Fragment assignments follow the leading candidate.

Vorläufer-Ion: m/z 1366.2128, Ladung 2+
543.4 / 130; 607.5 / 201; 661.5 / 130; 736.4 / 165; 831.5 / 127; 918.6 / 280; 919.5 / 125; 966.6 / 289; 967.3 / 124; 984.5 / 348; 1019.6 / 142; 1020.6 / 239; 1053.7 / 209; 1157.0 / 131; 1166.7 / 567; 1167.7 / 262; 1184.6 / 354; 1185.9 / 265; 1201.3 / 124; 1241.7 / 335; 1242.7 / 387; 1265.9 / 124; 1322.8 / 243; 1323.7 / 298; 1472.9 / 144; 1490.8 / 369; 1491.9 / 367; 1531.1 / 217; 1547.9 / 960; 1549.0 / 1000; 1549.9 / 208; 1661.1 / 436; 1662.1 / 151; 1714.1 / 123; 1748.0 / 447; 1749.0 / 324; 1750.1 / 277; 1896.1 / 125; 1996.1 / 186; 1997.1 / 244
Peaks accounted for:
- y6, 661.5
- y8, 831.5
- y9, 918.6
- y10, 1019.6
- y12, 1265.9
- y13, 1322.8
- y15, 1490.8
- y16, 1547.9
- y17, 1661.1
- y18, 1748.0
- y20, 1996.1
- b6, 607.5
- b7, 736.4
- b9, 984.5
- b11, 1184.6
- b12, 1241.7
- y5-NH3, 543.4
- y15-H2O, 1472.9
- b9-H2O, 966.6
- b10-H2O, 1053.7
- b11-H2O, 1166.7
- y9 13C, 919.5
- b11-H2O 13C, 1167.7
- y15 13C, 1491.9
- y16 13C, 1549.0
- y17 13C, 1662.1
- y18 13C, 1749.0
- y20 13C, 1997.1
Proposed sequence: LAEHGVETFSIGPAGFVTSGLTQSGLR - fairly high
PTMs: none | Formula: C121H191N33O39 | Calculated mass: 2730.3977 Da | Matched intensity: 77% | Backbone bonds with an ion: 12 of 26 | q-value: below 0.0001 | Residues whose order the peaks leave open: L1-V6, T8-F9, P13-A14, F16-V17, G20-L21, T22-R27

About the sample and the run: Taxon: Cutibacterium granulosum DSM 20700. Peptides were generated by digestion with trypsin. Peptides were fragmented with CID and the spectra were recorded on Orbitrap Fusion Lumos. Expect fragment mass errors of up to 0.5 m/z.